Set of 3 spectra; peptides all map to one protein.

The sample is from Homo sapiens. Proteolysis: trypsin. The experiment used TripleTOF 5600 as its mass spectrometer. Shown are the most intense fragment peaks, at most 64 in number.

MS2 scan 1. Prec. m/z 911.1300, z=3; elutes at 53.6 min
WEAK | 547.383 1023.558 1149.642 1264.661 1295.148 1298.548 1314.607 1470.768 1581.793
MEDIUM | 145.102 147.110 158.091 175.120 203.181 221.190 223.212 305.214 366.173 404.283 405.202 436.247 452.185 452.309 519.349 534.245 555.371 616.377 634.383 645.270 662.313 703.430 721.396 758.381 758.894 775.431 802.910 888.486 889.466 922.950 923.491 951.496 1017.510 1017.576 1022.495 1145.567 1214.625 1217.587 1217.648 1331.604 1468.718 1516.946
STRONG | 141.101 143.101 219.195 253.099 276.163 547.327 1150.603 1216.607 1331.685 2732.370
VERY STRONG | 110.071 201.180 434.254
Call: [iTRAQ8plex]-ELSSTEAQLHDAQELLQEETR (99%)
Fragment ions: 110.07 = immonium H, 158.09 = y1-NH3, 175.12 = y1, 276.16 = y2, 305.21 = whole tag, 366.17 = int(LHD), 405.20 = y3, 434.25 = b1, 452.19 = int(HDAQ), 519.35 = a2, 534.25 = y4, 634.38 = b3, 662.31 = y5, 721.40 = b4, 758.38 = b11²⁺, 888.49 = y7, 923.49 = a6, 951.50 = b6, 1017.51 = y8, 1145.57 = y9, 1150.60 = b8, 1216.61 = y10, 1314.61 = y11-NH3, 1468.72 = y12, 1581.79 = y13

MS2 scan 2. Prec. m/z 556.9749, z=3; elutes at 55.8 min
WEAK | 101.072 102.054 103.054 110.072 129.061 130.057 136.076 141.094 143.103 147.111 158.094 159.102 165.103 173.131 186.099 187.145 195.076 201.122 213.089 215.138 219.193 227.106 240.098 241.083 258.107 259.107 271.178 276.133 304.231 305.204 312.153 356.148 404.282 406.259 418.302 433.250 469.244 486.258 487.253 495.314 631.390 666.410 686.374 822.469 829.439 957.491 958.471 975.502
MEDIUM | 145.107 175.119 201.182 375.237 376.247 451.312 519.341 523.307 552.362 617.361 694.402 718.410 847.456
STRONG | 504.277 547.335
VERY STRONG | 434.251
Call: [iTRAQ8plex]-ELFQETLESLR (99%)
Fragment ions: 101.07 = immonium Q, 102.05 = immonium E, 158.09 = y1-NH3, 175.12 = y1, 187.15 = int(TL-CO), 201.12 = int(SL), 215.14 = int(TL), 240.10 = int(QE-H2O), 258.11 = int(QE), 271.18 = y2-NH3, 276.13 = int(FQ), 375.24 = y3, 406.26 = a1, 434.25 = b1, 486.26 = y4-H2O, 487.25 = y4-NH3, 504.28 = y4, 519.34 = a2, 547.34 = b2, 617.36 = y5, 666.41 = a3, 694.40 = b3, 718.41 = y6, 822.47 = b4, 829.44 = y7-H2O, 847.46 = y7, 957.49 = y8-H2O, 958.47 = y8-NH3, 975.50 = y8

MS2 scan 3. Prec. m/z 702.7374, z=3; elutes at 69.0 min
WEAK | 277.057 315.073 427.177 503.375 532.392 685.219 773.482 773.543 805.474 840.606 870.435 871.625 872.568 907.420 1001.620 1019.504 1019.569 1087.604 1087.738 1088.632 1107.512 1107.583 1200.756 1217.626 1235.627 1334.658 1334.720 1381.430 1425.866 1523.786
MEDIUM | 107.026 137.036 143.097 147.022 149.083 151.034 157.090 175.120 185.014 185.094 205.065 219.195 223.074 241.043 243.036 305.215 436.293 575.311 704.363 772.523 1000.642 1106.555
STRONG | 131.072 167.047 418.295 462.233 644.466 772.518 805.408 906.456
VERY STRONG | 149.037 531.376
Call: [iTRAQ8plex]-LLLQVESLTTELSAER (99%)
Fragment ions: 175.12 = y1, 305.22 = whole tag, 418.30 = b1, 462.23 = y4, 531.38 = b2, 575.31 = y5, 644.47 = b3, 704.36 = y6, 772.52 = b4, 805.41 = y7, 906.46 = y8, 1000.64 = b6, 1106.56 = y10, 1200.76 = b8, 1235.63 = y11, 1334.66 = y12

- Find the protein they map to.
  Myosin-14 (MYH14, Q7Z406).